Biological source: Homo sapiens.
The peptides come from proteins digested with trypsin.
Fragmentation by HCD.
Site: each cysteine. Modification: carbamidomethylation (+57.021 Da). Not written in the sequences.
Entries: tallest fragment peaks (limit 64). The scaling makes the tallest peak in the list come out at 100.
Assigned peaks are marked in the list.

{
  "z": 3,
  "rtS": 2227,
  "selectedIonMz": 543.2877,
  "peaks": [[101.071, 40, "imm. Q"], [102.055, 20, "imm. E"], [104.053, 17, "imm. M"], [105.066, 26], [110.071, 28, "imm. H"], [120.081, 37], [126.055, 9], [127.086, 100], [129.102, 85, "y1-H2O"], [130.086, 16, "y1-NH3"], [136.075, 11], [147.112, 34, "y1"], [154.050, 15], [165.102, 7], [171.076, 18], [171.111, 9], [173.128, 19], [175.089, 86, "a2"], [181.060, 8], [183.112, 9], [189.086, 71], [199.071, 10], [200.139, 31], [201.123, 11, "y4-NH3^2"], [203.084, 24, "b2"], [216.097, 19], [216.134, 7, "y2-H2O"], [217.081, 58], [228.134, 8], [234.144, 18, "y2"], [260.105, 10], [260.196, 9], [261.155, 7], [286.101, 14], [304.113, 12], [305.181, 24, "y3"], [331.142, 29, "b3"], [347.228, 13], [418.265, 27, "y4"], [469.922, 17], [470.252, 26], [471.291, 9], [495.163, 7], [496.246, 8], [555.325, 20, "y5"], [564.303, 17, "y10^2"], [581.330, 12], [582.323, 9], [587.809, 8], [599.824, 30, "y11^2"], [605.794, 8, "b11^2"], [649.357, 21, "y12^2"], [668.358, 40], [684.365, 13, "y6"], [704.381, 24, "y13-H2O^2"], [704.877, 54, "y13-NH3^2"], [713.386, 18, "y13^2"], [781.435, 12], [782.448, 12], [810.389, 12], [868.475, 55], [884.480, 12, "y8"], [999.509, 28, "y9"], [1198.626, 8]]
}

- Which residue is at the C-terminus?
  It is lysine (K).

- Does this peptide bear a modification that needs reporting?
  No reportable modification.

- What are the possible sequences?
  1. AMQVAKDSLEHLASK (confidence 0.99)

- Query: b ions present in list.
  b2, b3 and b11.

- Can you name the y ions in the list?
  y1, y2, y3, y4, y5, y6, y8, y9, y10, y11, y12 and y13.

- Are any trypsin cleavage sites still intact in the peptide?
  The chain stayed uncut after K6, which makes 1.

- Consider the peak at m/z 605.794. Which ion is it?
  mz=605.794; ion=b11^2; description=the first 11 residues (AMQVAKDSLEH), charge 2+